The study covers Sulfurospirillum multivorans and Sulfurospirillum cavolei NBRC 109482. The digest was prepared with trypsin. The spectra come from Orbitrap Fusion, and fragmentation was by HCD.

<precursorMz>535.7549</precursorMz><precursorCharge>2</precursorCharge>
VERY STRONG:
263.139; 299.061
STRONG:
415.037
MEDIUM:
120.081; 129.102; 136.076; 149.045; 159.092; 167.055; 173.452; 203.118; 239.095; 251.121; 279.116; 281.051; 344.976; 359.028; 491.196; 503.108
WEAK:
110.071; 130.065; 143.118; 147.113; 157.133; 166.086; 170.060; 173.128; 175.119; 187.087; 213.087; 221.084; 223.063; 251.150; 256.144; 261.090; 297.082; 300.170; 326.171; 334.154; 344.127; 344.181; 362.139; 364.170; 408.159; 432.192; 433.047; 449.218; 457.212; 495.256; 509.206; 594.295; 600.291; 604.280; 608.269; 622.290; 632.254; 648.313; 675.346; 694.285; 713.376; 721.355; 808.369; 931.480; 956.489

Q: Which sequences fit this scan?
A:
#1 FMETIWPF [0.99]

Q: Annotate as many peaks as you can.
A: 263.139 y2, 120.081 imm(F), 251.121 a2, 159.092 imm(W), 491.196 b4-H2O, 279.116 b2, 509.206 b4, 604.280 b5-H2O, 344.127 internal MET-H2O, 326.171 internal ETI-H2O, 408.159 b3, 449.218 y3, 362.139 internal MET, 594.295 a5, 808.369 b6, 622.290 b5, 166.086 y1, 344.181 internal ETI